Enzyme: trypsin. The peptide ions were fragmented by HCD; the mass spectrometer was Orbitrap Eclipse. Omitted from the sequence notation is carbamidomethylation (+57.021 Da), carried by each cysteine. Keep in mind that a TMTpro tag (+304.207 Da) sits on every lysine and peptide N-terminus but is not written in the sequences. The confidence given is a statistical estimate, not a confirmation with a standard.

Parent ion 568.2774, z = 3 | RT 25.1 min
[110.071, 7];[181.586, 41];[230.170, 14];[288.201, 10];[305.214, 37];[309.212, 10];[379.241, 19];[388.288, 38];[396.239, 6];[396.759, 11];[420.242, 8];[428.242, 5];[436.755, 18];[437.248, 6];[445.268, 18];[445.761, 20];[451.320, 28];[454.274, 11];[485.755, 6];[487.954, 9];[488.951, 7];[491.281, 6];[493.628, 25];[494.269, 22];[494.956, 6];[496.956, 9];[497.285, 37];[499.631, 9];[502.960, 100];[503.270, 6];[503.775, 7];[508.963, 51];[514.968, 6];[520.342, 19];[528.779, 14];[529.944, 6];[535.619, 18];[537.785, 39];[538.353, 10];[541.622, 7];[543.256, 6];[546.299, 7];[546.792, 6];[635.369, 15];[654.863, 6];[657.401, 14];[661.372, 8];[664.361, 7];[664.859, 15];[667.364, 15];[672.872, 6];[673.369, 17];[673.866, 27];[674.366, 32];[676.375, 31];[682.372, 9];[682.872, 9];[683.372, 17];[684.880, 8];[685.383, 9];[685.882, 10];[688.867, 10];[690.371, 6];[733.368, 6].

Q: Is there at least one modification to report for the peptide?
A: Yes; phosphorylation on T4 and phosphorylation on S7.

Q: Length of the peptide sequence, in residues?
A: It has 8 residues.

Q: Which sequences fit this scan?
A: RRGT[+79.9663]DDS[+79.9663]K
Chance of being right: 0.99

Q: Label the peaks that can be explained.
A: 305.214 whole tag, 451.320 y1+, 494.269 b6-H3PO4++, 379.241 b4-H3PO4++, 520.342 y2-H3PO4+, 535.619 parent-H3PO4+++, 436.755 b5-H3PO4++, 635.369 y3-H3PO4+, 657.401 b3-NH3+, 309.212 b2++, 543.256 b6++

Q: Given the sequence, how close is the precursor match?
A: Computed m/z 568.2772, giving +0.4 ppm error.

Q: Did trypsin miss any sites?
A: 2 (after R1 and R2).

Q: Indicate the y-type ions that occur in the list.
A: y1.